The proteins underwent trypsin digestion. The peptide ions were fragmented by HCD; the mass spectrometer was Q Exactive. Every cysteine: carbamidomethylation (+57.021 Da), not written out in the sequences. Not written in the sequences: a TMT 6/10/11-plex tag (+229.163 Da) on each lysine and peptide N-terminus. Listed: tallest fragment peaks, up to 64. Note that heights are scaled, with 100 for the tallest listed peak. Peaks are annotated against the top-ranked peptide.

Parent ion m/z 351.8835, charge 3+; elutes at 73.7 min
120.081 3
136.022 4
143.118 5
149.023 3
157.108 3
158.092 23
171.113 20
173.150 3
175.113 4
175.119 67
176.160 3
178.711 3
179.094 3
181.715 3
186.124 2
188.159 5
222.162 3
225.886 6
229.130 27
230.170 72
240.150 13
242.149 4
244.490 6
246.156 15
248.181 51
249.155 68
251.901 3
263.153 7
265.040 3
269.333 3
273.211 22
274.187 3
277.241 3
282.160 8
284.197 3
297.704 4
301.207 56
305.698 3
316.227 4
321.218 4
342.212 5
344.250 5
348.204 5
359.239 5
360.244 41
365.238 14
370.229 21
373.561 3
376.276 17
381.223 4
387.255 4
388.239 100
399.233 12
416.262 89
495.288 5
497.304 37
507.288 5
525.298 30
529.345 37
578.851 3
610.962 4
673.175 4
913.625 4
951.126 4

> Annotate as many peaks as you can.
175.119 = y1 +R, 246.156 = y2 +A, 359.239 = y3 +L, 416.262 = y4 +G, 529.345 = y5 +L, 301.207 = b1 +A, 388.239 = b2 +S, 525.298 = b3 +H, 263.153 = b3^2, 348.204 = b5^2 +LG, 157.108 = y1-18, 158.092 = y1-17, 229.130 = y2-17, 342.212 = y3-17, 399.233 = y4-17, 370.229 = b2-18, 507.288 = b3-18, 273.211 = a1, 360.244 = a2, 497.304 = a3, 143.118 = int. LG-28, 171.113 = int. LG, 242.149 = int. GLA, 284.197 = int. LGL, 230.170 = whole tag

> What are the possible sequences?
ASHLGLAR (prob. 99%)

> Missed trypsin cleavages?
No, none.

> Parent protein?
Complement C3 (C3, P01024), residues 741 to 748.

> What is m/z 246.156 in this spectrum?
The ion y2 accounts for m/z 246.156: the last 2 residues (AR), charge 1+.

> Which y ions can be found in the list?
y1, y2, y3, y4 and y5.